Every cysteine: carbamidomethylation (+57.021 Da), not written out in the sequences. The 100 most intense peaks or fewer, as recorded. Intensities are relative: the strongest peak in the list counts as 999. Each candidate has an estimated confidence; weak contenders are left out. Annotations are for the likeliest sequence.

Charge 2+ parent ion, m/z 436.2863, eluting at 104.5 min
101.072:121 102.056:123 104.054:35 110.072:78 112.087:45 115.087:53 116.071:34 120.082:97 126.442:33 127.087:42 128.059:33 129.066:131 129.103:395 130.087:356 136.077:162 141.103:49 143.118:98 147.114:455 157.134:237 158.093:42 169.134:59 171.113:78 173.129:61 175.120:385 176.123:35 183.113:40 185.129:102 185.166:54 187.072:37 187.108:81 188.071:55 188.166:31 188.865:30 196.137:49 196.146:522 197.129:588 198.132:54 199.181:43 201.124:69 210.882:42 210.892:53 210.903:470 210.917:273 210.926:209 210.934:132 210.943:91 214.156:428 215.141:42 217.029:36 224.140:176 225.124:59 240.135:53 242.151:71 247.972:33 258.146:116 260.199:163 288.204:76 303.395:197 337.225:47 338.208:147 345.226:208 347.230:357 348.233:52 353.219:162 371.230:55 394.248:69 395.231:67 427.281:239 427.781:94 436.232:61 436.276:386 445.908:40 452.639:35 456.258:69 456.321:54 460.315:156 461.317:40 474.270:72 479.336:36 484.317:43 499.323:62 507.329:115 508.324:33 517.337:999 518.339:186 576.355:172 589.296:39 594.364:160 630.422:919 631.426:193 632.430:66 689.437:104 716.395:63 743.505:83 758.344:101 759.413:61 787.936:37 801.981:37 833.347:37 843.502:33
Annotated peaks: 101.072 a1, 129.103 y1-H2O, 130.087 y1-NH3, 143.118 int LG-CO, 147.114 y1, 171.113 int LG, 173.129 int LS-CO, 183.113 int LS-H2O, 201.124 int LS, 214.156 a2, 224.140 b2-H2O, 225.124 b2-NH3, 240.135 int GLS-H2O, 242.151 b2, 258.146 int GLS, 260.199 y2, 337.225 b3-H2O, 338.208 b3-NH3, 347.230 y3, 348.233 y3 isotope, 371.230 int LGLS, 394.248 b4-H2O, 395.231 b4-NH3, 427.281 p-H2O++, 427.781 p-H2O++ isotope, 460.315 y4, 461.317 y4 isotope, 499.323 y5-H2O, 507.329 b5-H2O, 517.337 y5, 518.339 y5 isotope, 594.364 b6-H2O, 630.422 y6, 631.426 y6 isotope, 632.430 y6 2nd isotope, 743.505 y7
Proposed sequence: QILGLSLK, high, 99%
Chemical formula: C40H74N10O11 | Matched intensity: 50% | Backbone bonds with an ion: 7 of 7 | Protein's organism: Drosophila melanogaster | Precursor neutral mass: 870.558 Da

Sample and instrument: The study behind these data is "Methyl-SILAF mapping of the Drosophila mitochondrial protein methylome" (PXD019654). The biological source of the sample is Drosophila melanogaster. For digestion, trypsin was used. Fragmented by HCD.